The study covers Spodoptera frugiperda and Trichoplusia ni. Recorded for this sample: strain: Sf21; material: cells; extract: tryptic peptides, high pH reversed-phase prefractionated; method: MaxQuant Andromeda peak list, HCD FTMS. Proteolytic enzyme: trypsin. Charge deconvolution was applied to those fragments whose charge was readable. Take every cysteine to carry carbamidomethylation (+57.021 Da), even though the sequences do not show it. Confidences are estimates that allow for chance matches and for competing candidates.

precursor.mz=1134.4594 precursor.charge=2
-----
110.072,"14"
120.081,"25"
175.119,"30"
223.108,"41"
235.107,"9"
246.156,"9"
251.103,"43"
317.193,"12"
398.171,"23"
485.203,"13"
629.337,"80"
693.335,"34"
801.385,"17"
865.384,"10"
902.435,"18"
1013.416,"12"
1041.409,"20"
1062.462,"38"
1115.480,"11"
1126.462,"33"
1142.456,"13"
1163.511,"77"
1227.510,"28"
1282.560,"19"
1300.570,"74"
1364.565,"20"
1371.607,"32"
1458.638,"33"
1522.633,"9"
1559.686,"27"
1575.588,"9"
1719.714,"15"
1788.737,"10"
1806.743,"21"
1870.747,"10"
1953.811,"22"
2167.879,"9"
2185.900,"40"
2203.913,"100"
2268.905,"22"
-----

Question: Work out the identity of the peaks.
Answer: y1 +R 175.12, y2 +A 246.16, y3 +A 317.19, y7 693.34, y9 +GD 865.38, y11 +CT 1126.46, y12 +T 1227.51, y13 +H 1364.57, y15 +SA 1522.63, y18 +SCT 1870.75, b2 +SY 251.10, b3 +F 398.17, b4 +S 485.20, b9 1041.41, b10 +T 1142.46, b14 1575.59, y7-CH4SO 629.34, y9-CH4SO 801.39, y10-CH4SO 902.44, y11-CH4SO 1062.46, y12-CH4SO 1163.51, y13-CH4SO 1300.57, y14-CH4SO 1371.61, y15-CH4SO 1458.64, y16-CH4SO 1559.69, y17-CH4SO 1719.71, y18-CH4SO 1806.74, y19-CH4SO 1953.81, a2 223.11, a9 1013.42, Imm-H 110.07, Imm-F 120.08

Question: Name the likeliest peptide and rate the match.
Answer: SYFSCTSAHTCTGDGTAM(ox)AAR
Estimated confidence: 0.99

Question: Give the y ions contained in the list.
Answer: y1, y2, y3, y7, y9, y11, y12, y13, y15 and y18.

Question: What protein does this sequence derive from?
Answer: Succinate dehydrogenase [ubiquinone] flavoprotein subunit, mitochondrial (LOC118271964, A0A9R0D881, Spodoptera frugiperda), residues 254 to 274; number of other genes with the same peptide: 3.

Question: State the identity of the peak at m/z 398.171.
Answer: The peak at m/z 398.171 is assigned to b3, which represents the first 3 residues (SYF), charge 1+.